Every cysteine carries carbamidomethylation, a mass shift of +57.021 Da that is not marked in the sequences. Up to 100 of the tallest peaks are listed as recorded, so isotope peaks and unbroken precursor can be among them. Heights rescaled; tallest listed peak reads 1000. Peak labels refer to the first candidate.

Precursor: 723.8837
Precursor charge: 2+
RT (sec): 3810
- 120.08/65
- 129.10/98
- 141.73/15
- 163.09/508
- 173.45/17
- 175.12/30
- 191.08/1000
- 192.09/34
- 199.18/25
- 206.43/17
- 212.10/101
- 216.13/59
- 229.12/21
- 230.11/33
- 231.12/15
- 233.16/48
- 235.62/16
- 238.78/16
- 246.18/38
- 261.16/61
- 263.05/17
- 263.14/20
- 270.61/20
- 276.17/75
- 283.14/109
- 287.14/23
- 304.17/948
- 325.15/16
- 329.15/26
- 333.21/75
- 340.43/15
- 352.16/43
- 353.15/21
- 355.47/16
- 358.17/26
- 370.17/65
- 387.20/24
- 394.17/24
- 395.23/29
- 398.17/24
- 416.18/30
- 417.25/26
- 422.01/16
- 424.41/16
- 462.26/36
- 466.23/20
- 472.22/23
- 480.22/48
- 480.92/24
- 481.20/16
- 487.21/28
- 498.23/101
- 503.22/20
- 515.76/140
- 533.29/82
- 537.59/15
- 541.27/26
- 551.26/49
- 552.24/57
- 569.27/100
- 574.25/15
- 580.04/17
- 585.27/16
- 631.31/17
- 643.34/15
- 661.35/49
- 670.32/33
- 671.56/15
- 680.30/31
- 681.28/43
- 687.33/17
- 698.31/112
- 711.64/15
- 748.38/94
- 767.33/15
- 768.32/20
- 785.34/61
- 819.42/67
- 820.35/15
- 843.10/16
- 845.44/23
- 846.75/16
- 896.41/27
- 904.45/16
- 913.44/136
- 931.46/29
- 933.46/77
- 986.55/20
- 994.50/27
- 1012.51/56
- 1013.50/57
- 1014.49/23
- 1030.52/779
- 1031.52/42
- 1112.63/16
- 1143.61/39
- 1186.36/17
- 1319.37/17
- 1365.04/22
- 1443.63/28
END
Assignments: 246.18 y(2); 333.21 y(3); 462.26 y(4); 533.29 y(5); 661.35 y(6); 748.38 y(7); 819.42 y(8); 933.46 y(9); 1030.52 y(10); 515.76 y(10)++; 191.08 b(1); 304.17 b(2); 417.25 b(3); 643.34 y(6)-H2O; 1012.51 y(10)-H2O; 163.09 a(1); 276.17 a(2); 212.10 PN internal; 216.13 SK internal; 283.14 PNA internal; 287.14 ASQ internal; 329.15 QAE internal; 358.17 ASQA internal; 370.17 PNAS internal; 416.18 SQAE internal; 498.23 PNASQ internal; 569.27 PNASQA internal; 120.08 imm. F; 192.09 b(1) M+1; 1013.50 y(10)-H2O M+1; 1031.52 y(10) M+1
First choice: [Carbamyl]-FLIPNASQAESKV
Confidence in the match: 99%
Also possible: none found
Modified residues: carbamylation on the N-terminus
Calculated monoisotopic mass: 1445.7514 Da
Precursor neutral mass: 1445.753 Da

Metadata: Organism: Homo sapiens. The spectra were recorded with HCD fragmentation.